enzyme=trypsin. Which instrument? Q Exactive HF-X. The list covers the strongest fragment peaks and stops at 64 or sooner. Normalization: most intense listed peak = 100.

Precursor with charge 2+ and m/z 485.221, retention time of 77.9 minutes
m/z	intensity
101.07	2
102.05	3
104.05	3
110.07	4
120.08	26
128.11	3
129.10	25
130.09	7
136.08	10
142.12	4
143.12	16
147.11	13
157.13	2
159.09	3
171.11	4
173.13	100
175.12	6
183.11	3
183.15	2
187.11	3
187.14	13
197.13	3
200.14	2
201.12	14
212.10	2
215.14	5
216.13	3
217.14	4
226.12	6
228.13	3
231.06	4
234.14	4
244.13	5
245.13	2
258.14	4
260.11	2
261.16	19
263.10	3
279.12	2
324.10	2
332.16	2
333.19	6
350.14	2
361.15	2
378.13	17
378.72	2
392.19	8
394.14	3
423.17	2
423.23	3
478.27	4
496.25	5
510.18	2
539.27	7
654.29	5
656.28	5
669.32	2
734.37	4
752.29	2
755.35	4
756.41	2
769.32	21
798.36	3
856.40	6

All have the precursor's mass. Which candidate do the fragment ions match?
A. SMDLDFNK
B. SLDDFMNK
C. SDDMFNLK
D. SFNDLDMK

Option B. Match counts for b and y ions: 2 for A, 7 for B, 2 for C and 1 for D.

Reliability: 99%
Ions assigned: 147.11 (y1), 261.16 (y2), 392.19 (y3), 539.27 (y4), 654.29 (y5), 769.32 (y6), 201.12 (b2), 129.10 (y1-H2O), 130.09 (y1-NH3), 244.13 (y2-NH3), 752.29 (y6-NH3), 183.11 (b2-H2O), 173.13 (a2), 231.06 (int DD), 263.10 (int DF), 279.12 (int FM), 378.13 (int DDF), 394.14 (int DFM), 104.05 (M immonium), 120.08 (F immonium)